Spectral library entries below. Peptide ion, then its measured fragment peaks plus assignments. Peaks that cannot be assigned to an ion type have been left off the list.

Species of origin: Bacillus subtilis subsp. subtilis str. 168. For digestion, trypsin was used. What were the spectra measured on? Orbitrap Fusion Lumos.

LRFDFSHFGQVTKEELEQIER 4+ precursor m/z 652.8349
452.2265 331 b7 2+
532.2879 389 b4
607.9669 323 b15 3+
614.9843 369 y15 3+
618.3017 357 b10 2+
648.3323 434 parent-H2O 4+
648.5810 999 parent-NH3 4+
648.8306 527 parent-NH3 4+ isotope
674.3464 587 y5
718.3587 362 b12 2+
779.9078 640 y13 2+
853.4411 765 y14 2+
916.4740 454 y7
1045.5120 325 y8
Posterior probability: 0.99